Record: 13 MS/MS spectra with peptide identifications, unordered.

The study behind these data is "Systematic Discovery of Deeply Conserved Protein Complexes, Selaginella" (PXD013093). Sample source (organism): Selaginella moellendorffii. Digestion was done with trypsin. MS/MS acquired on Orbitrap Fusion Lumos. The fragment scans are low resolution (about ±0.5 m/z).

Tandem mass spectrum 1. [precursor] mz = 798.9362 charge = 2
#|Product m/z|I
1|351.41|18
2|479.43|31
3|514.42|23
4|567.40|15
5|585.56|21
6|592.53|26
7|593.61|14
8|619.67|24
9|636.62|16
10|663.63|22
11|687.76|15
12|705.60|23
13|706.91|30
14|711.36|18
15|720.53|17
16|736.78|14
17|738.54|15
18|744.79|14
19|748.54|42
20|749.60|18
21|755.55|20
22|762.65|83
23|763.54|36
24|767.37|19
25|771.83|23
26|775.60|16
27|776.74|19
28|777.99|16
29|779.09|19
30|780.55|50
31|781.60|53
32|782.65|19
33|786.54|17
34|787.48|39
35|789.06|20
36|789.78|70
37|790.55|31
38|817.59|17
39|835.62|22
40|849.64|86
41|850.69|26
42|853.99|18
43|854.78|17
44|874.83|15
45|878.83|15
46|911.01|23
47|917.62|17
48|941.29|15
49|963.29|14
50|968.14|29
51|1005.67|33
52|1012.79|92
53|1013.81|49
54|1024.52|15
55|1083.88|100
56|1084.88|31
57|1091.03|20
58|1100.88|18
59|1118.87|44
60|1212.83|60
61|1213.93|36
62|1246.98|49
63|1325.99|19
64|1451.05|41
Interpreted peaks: 351.41 is y3 +GFK, 479.43 is y4 +Q, 592.53 is y5 +L, 705.60 is y6 +I, 762.65 is y7 +G, 849.64 is y8 +S, 1012.79 is y9 +Y, 1083.88 is y10 +A, 1212.83 is y11 +E, 1325.99 is y12 +L, 663.63 is y12++, 514.42 is b5, 585.56 is b6 +A, 748.54 is b7 +Y, 835.62 is b8 +S, 1005.67 is b10 +GI, 1118.87 is b11 +L, 1246.98 is b12 +Q, 1451.05 is b14 +GF, 567.40 is b6-H2O, 817.59 is b8-H2O, 1100.88 is b11-H2O, 789.78 is p-H2O++, 749.60 is b7 iso1, 763.54 is y7 iso1, 850.69 is y8 iso1, 1013.81 is y9 iso1, 1084.88 is y10 iso1, 1213.93 is y11 iso1
Plausible peptides:
* TGILEAYSGILQGFK (0.99)
PTMs: none
Elemental formula: C74H117N17O22
Calculated mass: 1595.8559 Da
Neutral mass: 1595.858 Da
Residues whose order the peaks leave open: T1-I3, G13-F14

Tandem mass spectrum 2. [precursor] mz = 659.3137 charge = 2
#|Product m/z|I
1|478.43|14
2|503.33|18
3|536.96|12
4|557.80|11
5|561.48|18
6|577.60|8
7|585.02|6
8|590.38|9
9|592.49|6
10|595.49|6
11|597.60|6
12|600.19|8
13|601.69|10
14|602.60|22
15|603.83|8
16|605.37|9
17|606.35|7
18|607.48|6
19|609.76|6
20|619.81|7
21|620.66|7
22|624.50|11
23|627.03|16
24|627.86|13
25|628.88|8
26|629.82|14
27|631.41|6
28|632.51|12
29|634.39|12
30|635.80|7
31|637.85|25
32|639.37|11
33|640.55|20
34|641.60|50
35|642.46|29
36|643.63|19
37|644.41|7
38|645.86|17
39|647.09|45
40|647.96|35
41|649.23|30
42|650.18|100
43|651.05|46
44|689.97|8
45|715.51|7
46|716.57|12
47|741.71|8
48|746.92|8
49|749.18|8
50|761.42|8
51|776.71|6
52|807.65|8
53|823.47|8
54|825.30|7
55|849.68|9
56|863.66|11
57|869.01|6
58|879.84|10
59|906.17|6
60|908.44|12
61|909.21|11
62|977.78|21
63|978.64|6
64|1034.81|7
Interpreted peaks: 503.33 is y4, 863.66 is y7 +FNV, 977.78 is y8 +N, 602.60 is y5 or b5, 716.57 is y6 or b6, 650.18 is p-H2O++, 978.64 is y8 iso1
Plausible peptides:
* NPENFNVDNVR (0.99)
PTMs: none
Elemental formula: C55H84N18O20
Calculated mass: 1316.6109 Da
Neutral mass: 1316.613 Da
Residues whose order the peaks leave open: N1-E3, F5-V7, D8-R11

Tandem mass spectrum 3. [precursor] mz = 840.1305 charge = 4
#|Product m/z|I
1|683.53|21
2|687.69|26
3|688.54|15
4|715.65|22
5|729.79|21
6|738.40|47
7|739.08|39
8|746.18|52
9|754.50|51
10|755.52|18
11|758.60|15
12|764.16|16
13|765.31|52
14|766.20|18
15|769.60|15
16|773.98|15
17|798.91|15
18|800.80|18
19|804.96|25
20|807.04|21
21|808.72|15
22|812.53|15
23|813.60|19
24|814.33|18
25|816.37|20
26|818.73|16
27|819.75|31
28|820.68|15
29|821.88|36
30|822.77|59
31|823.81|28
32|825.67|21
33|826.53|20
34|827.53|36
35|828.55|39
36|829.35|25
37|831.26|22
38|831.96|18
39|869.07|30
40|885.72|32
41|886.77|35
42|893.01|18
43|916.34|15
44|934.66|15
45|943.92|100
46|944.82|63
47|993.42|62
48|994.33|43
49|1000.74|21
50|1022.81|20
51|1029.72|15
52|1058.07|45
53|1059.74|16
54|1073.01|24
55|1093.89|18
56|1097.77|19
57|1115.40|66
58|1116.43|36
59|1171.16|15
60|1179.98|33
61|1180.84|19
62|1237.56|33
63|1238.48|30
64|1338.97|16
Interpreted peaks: 1059.74 is y9, 821.88 is y14++, 943.92 is y16++ +DE, 993.42 is y17++ +V, 1115.40 is y19++ +DE, 1179.98 is y20++ +E, 1237.56 is y21++ +D, 683.53 is b6, 754.50 is y6 or b7, 869.07 is y22+++ or b23+++
Plausible peptides:
* RADNPEAMDEDEVDEIAEIRPAHFEEAMK (0.99)
PTMs: none
Elemental formula: C140H217N39O53S2
Calculated mass: 3356.4925 Da
Neutral mass: 3356.493 Da
Residues whose order the peaks leave open: R1-E6, A7-M8, D11-E12, D14-E15, I16-R20, P21-K29

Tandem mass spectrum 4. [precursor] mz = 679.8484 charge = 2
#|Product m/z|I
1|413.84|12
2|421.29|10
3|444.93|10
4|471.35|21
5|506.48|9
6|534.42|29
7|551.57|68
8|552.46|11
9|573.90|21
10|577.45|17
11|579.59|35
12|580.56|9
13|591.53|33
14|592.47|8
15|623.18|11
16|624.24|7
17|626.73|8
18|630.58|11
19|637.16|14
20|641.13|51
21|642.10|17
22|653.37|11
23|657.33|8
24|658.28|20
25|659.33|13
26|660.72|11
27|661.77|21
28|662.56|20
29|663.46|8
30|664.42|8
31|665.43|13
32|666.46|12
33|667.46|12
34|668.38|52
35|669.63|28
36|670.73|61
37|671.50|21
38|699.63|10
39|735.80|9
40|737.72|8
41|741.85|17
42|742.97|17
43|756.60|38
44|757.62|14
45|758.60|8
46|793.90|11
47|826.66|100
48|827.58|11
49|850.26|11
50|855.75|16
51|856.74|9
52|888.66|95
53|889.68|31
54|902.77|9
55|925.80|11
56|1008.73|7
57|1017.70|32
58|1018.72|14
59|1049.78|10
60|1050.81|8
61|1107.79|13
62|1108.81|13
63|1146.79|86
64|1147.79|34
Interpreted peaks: 577.45 is y5, 888.66 is y8 +PDV, 444.93 is y8++, 1017.70 is y9 +E, 1146.79 is y10 +E, 573.90 is y10++, 630.58 is y11++ +I, 471.35 is b4, 665.43 is b6-H2O, 1008.73 is b9-H2O, 670.73 is p-H2O++, 889.68 is y8 iso1, 1018.72 is y9 iso1, 1147.79 is y10 iso1
Plausible peptides:
* VIEEPDVLMDAK (0.90)
PTMs: none
Elemental formula: C59H99N13O21S
Calculated mass: 1357.6799 Da
Organism: Selaginella moellendorffii
Neutral mass: 1357.682 Da
Residues whose order the peaks leave open: P5-V7, L8-K12

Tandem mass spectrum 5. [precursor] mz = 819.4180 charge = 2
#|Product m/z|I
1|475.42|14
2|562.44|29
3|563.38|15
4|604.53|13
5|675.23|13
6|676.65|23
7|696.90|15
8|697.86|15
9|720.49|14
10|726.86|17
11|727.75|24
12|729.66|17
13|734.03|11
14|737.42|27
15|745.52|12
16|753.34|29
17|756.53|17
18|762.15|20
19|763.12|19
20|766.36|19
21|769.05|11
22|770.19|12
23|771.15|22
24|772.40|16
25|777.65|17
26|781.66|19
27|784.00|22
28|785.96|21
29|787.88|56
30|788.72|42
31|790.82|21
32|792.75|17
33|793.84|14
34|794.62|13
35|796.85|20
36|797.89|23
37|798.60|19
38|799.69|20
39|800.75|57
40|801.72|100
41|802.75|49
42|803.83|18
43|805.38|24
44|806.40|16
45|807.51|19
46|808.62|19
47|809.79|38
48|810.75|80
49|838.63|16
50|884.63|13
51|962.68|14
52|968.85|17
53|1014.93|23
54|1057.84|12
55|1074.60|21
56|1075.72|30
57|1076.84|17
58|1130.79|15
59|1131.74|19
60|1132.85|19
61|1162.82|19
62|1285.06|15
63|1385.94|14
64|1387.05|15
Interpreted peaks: 1385.94 is y13, 762.15 is y14++ +H, 737.42 is b7, 1074.60 is b10-H2O, 810.75 is p-H2O++, 1387.05 is y13 iso1
Plausible peptides:
* DHTGNVLQQVGDQVK (0.90)
PTMs: none
Elemental formula: C68H112N22O25
Calculated mass: 1636.8169 Da
Neutral mass: 1636.821 Da
Residues whose order the peaks leave open: T3-L7, Q8-K15

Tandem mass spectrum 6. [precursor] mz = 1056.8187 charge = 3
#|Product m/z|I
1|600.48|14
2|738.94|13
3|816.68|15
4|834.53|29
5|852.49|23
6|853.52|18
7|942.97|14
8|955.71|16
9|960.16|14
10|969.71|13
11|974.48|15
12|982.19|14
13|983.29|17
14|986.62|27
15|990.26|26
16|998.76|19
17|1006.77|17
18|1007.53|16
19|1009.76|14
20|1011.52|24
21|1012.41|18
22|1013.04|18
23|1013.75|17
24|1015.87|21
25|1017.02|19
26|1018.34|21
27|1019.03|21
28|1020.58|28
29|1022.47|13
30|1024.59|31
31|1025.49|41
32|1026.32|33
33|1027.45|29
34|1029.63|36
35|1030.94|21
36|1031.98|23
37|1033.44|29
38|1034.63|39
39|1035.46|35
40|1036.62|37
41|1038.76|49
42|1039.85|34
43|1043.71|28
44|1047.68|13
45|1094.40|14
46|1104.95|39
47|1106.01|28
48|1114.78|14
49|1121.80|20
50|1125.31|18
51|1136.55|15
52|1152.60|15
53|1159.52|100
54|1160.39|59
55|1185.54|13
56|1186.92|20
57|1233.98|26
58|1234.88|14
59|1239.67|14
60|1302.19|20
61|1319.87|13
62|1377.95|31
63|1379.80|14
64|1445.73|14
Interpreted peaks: 600.48 is y6, 1136.55 is y12, 1377.95 is y15 +GSP, 1024.59 is y23++, 1159.52 is y26++ +PAT, 852.49 is b9, 1020.58 is b11 +PA, 1121.80 is b12 +T, 1319.87 is b14 +PT, 834.53 is b9-H2O
Plausible peptides:
* SASFGDESAPATPTGAASSVGSPSSM[Oxidation]AGSPGTTPK (0.90)
PTMs: oxidation on M26
Elemental formula: C130H206N36O54S
Calculated mass: 3167.4201 Da
Organism: Selaginella moellendorffii
Neutral mass: 3167.434 Da
Residues whose order the peaks leave open: S1-A9, P10-A11, P13-T14, G15-V20, G21-P23, S24-S29, P30-K35

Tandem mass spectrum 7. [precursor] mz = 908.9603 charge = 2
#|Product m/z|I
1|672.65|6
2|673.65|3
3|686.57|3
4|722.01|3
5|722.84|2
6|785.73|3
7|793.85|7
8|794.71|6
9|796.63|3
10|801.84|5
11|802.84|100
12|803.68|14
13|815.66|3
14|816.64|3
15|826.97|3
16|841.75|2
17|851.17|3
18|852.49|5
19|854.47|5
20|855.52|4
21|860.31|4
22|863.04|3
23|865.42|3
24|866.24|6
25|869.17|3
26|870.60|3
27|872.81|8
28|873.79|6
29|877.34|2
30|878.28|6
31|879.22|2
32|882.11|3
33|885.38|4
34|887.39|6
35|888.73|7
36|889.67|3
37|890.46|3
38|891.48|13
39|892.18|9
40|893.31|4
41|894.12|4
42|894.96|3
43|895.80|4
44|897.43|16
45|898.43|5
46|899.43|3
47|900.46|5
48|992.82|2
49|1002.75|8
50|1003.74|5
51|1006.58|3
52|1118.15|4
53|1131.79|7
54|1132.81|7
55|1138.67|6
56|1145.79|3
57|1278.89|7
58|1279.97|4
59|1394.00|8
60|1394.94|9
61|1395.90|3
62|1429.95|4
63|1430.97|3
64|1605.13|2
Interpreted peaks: 672.65 is y7, 888.73 is y9 +SE, 1002.75 is y10 +N, 1131.79 is y11 +E, 1278.89 is y12 +F, 1394.00 is y13 +D, 802.84 is y15++ +PI, 686.57 is b6, 815.66 is b7 +E, 1145.79 is b10 +NSE, 1429.95 is b13 +GNL, 870.60 is y9-H2O, 673.65 is y7 iso1, 889.67 is y9 iso1, 1003.74 is y10 iso1, 1279.97 is y12 iso1, 1394.94 is y13 iso1, 1430.97 is b13 iso1
Plausible peptides:
* VNPIDFENSEGNLGLAK (0.99)
PTMs: none
Elemental formula: C79H125N21O28
Calculated mass: 1815.9003 Da
Neutral mass: 1815.906 Da
Residues whose order the peaks leave open: V1-N2, P3-I4, S9-E10, G11-L13, G14-K17

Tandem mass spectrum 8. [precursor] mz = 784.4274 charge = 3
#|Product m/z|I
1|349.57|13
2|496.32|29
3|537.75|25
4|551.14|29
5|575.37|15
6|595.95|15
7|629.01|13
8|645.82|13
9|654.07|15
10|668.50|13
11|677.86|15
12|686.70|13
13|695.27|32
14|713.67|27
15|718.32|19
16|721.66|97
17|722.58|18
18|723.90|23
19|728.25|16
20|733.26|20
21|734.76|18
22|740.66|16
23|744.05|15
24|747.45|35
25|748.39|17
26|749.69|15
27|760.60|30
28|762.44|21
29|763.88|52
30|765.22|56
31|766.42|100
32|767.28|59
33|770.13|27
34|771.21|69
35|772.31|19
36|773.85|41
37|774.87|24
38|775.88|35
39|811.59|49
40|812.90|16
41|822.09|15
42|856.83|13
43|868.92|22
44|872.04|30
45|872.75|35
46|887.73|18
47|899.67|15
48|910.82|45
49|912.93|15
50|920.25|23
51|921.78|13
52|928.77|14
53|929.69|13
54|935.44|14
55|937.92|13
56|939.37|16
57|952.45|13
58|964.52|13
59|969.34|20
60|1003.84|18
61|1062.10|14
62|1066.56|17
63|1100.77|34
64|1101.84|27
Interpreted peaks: 1003.84 is y9, 1100.77 is y10 +P, 551.14 is y10++, 721.66 is y13++ +PML, 771.21 is y14++ +V, 872.04 is y16++ +MA, 928.77 is y17++ +L, 496.32 is b5, 740.66 is b7 +LM, 811.59 is b8 +A, 1101.84 is y10 iso1
Plausible peptides:
* [Acetyl]-ASPVVLMAVPMLPDLELALDSK (0.90)
PTMs: acetylation on the N-terminus
Elemental formula: C106H179N23O32S2
Calculated mass: 2350.2528 Da
Neutral mass: 2350.260 Da
Residues whose order the peaks leave open: A1-V5, P10-L12, D14-K22

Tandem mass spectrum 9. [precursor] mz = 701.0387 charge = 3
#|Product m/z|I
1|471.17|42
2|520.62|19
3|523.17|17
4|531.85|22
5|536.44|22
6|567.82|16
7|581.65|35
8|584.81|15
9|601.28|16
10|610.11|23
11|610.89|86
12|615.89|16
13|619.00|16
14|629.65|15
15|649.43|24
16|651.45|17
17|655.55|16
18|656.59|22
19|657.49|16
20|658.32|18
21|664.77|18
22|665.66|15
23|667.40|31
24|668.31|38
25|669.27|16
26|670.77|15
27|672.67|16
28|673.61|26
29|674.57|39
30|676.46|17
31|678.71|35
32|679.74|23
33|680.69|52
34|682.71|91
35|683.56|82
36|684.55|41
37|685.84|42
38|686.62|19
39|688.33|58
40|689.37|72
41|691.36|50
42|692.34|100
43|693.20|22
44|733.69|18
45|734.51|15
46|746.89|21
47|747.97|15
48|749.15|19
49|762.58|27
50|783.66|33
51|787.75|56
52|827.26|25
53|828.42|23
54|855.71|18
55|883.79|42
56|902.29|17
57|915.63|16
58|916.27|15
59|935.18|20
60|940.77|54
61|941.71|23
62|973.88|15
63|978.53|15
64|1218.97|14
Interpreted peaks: 536.44 is y5, 673.61 is y6 +H, 883.79 is y8 +PL, 940.77 is y9 +G, 520.62 is y10++ +V, 915.63 is y17++, 668.31 is y19+++ +GD, 531.85 is b10++, 581.65 is b11++ +V, 1218.97 is b12 +G, 610.11 is b12++, 783.66 is b15++ +PLH, 827.26 is b16++ +S, 655.55 is y6-H2O, 941.71 is y9 iso1
Plausible peptides:
* VGDPLKHDSLVGPLHSSQSK (0.90)
PTMs: none
Elemental formula: C91H149N27O30
Calculated mass: 2100.0964 Da
Organism: Selaginella moellendorffii
Neutral mass: 2100.094 Da
Residues whose order the peaks leave open: G2-D3, P4-L10, P13-L14, S17-K20

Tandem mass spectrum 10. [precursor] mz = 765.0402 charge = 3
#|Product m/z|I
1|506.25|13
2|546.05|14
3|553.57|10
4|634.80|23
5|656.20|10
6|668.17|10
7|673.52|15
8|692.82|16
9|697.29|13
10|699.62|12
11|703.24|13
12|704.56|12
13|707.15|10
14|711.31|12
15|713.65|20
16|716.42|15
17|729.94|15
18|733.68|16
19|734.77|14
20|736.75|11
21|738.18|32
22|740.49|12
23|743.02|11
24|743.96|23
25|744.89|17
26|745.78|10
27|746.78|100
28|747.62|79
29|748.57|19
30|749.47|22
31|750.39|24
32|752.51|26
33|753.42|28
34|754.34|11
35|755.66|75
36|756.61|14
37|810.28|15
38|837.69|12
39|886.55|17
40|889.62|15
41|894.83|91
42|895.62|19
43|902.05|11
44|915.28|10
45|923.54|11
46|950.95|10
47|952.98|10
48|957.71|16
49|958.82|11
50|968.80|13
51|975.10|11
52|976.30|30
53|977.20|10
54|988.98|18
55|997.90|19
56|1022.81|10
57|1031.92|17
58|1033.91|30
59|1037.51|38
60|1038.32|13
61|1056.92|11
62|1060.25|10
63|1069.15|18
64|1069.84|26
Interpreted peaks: 713.65 is y12++, 894.83 is y16++, 1033.91 is y18++ +DY, 1069.15 is y19++ +A, 506.25 is b5, 975.10 is b18++, 1060.25 is b20++ or y19-H2O++
Plausible peptides:
* GVADYPAGHDYGPM[Oxidation]LLQFLGR (0.99)
PTMs: oxidation on M14
Elemental formula: C104H153N27O30S
Calculated mass: 2292.0997 Da
Organism: Selaginella moellendorffii
Neutral mass: 2292.099 Da
Residues whose order the peaks leave open: G1-V2, D4-Y5, P6-H9, D10-F18, L19-R21

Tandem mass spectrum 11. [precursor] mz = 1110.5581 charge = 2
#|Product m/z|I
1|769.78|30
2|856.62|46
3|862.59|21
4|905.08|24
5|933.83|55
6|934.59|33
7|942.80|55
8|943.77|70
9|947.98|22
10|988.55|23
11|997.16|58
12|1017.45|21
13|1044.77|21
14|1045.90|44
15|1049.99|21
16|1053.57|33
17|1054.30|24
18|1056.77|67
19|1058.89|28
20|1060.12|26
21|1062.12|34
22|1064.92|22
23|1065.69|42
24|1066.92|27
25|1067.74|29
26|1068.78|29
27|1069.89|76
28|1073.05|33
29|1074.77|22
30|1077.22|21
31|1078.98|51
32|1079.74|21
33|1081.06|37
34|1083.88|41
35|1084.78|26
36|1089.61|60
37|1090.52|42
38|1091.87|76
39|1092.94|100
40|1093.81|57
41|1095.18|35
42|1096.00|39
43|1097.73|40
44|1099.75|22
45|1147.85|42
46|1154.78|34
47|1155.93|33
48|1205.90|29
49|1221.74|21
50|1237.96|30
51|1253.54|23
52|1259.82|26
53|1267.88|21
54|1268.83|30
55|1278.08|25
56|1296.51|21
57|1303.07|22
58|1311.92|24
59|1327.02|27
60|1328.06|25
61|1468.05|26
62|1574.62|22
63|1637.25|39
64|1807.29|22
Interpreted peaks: 769.78 is y8, 856.62 is y9 +S, 943.77 is y10 +S, 1056.77 is y11 +L, 1327.02 is y14 +GNV, 997.16 is y19++, 1065.69 is b9, 1259.82 is b11-H2O, 1328.06 is y14 iso1
Plausible peptides:
* QVQEVYM[Oxidation]GNVLSSGLGQAPAR (0.90)
PTMs: oxidation on M7
Elemental formula: C94H154N28O32S
Calculated mass: 2219.1005 Da
Neutral mass: 2219.102 Da
Residues whose order the peaks leave open: Q1-V2, Q3-M7, G8-N9, G14-R21

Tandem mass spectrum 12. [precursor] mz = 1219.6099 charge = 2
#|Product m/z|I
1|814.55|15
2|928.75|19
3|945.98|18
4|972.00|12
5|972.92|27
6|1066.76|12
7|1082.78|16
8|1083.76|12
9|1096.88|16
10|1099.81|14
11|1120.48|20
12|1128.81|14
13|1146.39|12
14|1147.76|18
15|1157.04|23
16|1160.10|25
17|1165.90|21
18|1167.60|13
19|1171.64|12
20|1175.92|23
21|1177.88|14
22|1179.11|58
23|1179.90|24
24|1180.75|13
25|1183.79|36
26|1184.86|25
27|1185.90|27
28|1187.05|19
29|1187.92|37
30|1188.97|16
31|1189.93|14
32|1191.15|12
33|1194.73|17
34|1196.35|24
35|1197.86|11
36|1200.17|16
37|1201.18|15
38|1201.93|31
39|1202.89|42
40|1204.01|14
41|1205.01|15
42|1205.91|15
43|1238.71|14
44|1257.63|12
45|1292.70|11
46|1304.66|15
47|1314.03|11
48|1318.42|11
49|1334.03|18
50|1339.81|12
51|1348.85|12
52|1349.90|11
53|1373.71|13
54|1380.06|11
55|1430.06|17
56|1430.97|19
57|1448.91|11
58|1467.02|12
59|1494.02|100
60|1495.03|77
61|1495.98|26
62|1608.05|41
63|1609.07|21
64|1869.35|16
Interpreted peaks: 1183.79 is y10, 1339.81 is y12 +GV, 1494.02 is y14 +PG, 1608.05 is y15 +N, 1099.81 is b10, 814.55 is b7-NH3, 928.75 is b8-NH3, 1082.78 is y9 or b10-NH3, 1184.86 is y10 iso1, 1495.03 is y14 iso1, 1609.07 is y15 iso1
Plausible peptides:
* QIQSLNFNPGGVTSM[Oxidation]LQVVDM[Oxidation]K (0.90)
PTMs: oxidation on M15 and oxidation on M21
Elemental formula: C104H172N28O35S2
Calculated mass: 2437.1981 Da
Neutral mass: 2437.205 Da
Residues whose order the peaks leave open: Q1-F7, P9-G10, G11-V12, T13-K22

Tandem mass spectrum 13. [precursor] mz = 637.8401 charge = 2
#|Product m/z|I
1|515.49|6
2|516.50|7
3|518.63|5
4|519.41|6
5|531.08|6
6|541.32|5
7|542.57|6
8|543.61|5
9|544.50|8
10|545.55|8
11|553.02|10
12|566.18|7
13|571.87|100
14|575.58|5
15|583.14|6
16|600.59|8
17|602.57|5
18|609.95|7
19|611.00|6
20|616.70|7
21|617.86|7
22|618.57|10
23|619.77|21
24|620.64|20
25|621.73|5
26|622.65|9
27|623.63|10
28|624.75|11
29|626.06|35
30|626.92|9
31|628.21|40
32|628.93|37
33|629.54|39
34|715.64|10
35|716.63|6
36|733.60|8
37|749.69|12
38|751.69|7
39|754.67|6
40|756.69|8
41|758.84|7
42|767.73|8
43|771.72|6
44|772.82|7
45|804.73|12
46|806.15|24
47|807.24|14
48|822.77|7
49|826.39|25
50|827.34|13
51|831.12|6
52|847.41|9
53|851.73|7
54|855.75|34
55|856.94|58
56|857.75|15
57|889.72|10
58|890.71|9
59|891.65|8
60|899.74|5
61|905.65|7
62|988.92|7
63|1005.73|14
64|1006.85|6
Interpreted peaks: 519.41 is y5, 618.57 is y6 +V, 804.73 is y7 +W, 1005.73 is y9 +NS, 553.02 is y10++ +V, 756.69 is b7, 628.93 is p-H2O++, 1006.85 is y9 iso1
Plausible peptides:
* GLVNSWVAEATK (0.99)
PTMs: none
Elemental formula: C57H91N15O18
Calculated mass: 1273.6667 Da
Neutral mass: 1273.666 Da
Residues whose order the peaks leave open: G1-L2, N4-S5, A8-K12